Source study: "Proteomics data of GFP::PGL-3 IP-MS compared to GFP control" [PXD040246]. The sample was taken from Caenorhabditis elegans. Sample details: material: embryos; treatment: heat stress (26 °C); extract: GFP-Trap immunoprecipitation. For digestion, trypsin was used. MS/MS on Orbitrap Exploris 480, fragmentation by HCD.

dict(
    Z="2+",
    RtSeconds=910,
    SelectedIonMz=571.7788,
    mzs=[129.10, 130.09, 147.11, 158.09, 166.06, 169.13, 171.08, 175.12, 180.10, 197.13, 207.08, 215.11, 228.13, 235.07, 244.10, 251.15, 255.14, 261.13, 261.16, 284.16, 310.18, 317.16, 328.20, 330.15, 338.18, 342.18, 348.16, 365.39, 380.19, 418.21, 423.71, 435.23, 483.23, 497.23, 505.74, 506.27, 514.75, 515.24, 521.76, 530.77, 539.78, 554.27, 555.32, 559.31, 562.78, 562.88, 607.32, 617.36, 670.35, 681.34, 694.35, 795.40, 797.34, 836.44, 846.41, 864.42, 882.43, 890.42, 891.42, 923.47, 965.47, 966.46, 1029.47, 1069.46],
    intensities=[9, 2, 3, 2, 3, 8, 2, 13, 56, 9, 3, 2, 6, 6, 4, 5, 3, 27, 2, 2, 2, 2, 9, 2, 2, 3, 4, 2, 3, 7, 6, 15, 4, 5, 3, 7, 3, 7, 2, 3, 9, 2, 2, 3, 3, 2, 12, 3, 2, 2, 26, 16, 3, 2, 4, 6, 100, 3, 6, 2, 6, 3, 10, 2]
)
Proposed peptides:
1. IM[Oxidation]STSTAPYR	almost certain, 99%
Mods: oxidation on M2
Chemical formula: C48H79N13O17S
Calculated mass: 1141.5438 Da
Matched intensity: 58%
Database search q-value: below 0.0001
Protein match: Tubulin gamma chain (tbg-1, P34475)
Protein positions: 237-246
Organism: Caenorhabditis elegans
Stretches of unproven order: none
Fragment ions:
mz,ion
175.12,y1
338.18,y2
435.23,y3
506.27,y4
607.32,y5
694.35,y6
795.40,y7
882.43,y8
1029.47,y9
515.24,y9++
261.13,b2
348.16,b3
158.09,y1-NH3
418.21,y3-NH3
864.42,y8-H2O
483.23,y9-CH4SO++
197.13,b2-CH4SO
284.16,b3-CH4SO
330.15,b3-H2O
562.78,precursor-H2O++
207.08,int. M[Oxidation]S-CO
235.07,int. M[Oxidation]S